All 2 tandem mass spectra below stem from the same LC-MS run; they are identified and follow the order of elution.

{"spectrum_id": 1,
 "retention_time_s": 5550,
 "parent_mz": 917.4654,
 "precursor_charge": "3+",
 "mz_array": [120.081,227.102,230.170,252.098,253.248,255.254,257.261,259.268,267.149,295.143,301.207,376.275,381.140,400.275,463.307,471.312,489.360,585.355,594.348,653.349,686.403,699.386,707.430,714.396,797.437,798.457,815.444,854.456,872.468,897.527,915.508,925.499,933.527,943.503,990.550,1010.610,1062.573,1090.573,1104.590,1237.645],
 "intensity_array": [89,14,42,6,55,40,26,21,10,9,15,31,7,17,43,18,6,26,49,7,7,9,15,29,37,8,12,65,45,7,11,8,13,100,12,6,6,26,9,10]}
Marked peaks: y1 +K[+229.1629] at 376.275; y2 +S at 463.307; y3 +M at 594.348; y4 +I at 707.430; y6 +PE at 933.527; y7 +G at 990.550; y8 +N at 1104.590; b1 +[+229.1629]-A at 301.207; b2 +V at 400.275; b3 +A at 471.312; b4 +N at 585.355; b5 +E at 714.396; b6 +T at 815.444; b7 +G at 872.468; b8 +A at 943.503; b9 +F at 1090.573; b10 +F at 1237.645; y6-H2O at 915.508; b6-H2O at 797.437; b7-H2O at 854.456; b8-H2O at 925.499; a5 at 686.403; a9 at 1062.573; internal PE at 227.102; internal FF-CO at 267.149; internal FF at 295.143; Imm-F at 120.081; tag ion at 230.170
Proposed peptide: [+229.1629]-AVANETGAFFFC[+45.9877]INGPEIMSK[+229.1629] (confidence 90%)

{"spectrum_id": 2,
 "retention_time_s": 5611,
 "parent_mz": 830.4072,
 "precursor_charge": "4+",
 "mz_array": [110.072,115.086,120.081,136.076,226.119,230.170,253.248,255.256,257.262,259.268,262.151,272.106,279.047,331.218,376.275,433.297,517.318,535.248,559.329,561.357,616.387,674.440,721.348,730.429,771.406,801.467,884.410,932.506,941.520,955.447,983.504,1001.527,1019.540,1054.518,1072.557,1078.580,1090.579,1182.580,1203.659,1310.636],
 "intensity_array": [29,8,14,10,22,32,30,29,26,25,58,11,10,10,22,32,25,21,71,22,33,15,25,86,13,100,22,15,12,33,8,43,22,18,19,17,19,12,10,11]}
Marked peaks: y2 +SR at 262.151; y5 +GTD at 535.248; y7 +SV at 721.348; y8 +Y at 884.410; y9 +A at 955.447; y10 +V at 1054.518; y11 +Q at 1182.580; y12 +Q at 1310.636; b3 +[+229.1629]-ISS at 517.318; b4 +V at 616.387; b5 +N at 730.429; b6 +A at 801.467; b7 +M at 932.506; b8 +S at 1019.540; b9 +A at 1090.579; b10 +L at 1203.659; b8-H2O at 1001.527; b9-H2O at 1072.557; internal C[+45.9877]E at 279.047; Imm-Y at 136.076; tag ion at 230.170
Proposed peptide: [+229.1629]-ISSVNAMSALC[+45.9877]EATGANIQQVAYSVGTDSR (confidence 90%)
Taxon: Pisum sativum

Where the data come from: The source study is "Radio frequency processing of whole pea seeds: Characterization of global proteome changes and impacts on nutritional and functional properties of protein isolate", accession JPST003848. The sample comes from Lathyrus oleraceus subsp. oleraceus. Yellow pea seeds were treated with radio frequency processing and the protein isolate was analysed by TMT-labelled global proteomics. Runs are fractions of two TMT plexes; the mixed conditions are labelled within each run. The sample: material: seed protein isolate. enzyme=trypsin. Note that the instrument was Q Exactive.